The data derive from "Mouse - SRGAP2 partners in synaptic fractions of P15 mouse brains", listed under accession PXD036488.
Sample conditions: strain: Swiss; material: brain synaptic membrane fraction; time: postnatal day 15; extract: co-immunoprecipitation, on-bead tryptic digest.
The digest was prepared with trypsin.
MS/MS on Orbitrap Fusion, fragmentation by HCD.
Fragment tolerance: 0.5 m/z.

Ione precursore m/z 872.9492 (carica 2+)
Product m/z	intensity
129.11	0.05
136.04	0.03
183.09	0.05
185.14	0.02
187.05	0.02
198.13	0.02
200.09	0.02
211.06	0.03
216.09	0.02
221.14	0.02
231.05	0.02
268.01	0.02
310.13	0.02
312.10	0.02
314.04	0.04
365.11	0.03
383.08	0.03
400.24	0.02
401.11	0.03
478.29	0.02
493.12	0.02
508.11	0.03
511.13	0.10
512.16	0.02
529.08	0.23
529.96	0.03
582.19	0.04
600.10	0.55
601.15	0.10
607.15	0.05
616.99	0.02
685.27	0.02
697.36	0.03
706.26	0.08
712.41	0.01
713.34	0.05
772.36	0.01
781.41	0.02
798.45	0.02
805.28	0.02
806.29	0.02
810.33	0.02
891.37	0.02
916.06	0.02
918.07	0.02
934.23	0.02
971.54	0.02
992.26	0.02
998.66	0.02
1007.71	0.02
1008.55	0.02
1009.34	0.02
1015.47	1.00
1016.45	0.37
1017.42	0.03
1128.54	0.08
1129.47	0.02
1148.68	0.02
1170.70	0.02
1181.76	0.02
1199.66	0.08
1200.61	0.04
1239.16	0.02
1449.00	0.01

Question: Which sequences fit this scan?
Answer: QDSSQAIPLVVESCIR - 98%

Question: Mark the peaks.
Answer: y5 at 607.15, y6 at 706.26, y7 at 805.28, y9 at 1015.47, y9^2+ at 508.11, y10 at 1128.54, y11 at 1199.66, b3-NH3 at 314.04, b4-NH3 at 401.11, b5-NH3 at 529.08, b6-NH3 at 600.10, b7-NH3 at 713.34, b8-NH3 at 810.33, a2 at 216.09, b5-NH3 iso1 at 529.96, b6-NH3 iso1 at 601.15, y9 iso1 at 1016.45, y10 iso1 at 1129.47, y11 iso1 at 1200.61

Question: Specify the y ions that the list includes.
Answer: y5, y6, y7, y9, y10 and y11.